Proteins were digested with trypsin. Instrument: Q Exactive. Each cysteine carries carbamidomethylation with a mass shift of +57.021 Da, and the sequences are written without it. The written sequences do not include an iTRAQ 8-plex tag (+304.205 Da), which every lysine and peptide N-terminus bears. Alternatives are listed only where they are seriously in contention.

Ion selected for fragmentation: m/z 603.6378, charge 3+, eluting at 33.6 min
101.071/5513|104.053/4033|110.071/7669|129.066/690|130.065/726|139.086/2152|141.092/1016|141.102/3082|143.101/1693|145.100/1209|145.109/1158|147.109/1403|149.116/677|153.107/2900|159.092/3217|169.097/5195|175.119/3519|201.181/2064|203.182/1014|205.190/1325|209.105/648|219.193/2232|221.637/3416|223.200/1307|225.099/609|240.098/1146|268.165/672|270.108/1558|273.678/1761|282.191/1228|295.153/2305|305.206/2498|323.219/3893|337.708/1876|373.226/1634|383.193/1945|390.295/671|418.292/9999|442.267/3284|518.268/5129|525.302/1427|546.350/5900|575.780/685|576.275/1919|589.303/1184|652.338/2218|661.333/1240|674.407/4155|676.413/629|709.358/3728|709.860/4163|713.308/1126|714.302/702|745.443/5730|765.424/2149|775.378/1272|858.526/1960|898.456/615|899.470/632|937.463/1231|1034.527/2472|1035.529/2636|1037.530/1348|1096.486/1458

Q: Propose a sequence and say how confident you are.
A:
  HM[Oxidation]WPGDLSAVYGR: 0.99

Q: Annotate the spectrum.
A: 104.053 -> imm. M | 110.071 -> imm. H | 159.092 -> imm. W | 175.119 -> y1 | 221.637 -> b1 2+ | 270.108 -> int(PGD) | 295.153 -> b2 2+ | 442.267 -> b1 | 525.302 -> b2-CH4SO | 589.303 -> b2 | 652.338 -> y6 | 765.424 -> y7 | 775.378 -> b3 | 937.463 -> y9 | 1034.527 -> y10 | 1035.529 -> y10 iso1

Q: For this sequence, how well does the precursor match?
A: The expected m/z is 603.6400, making the error -3.7 ppm.

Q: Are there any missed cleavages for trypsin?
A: Zero missed sites.

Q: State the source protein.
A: alpha-amylase (AMY, D4HNE8), residues 99 to 111; it is shared, with other genes numbering 1.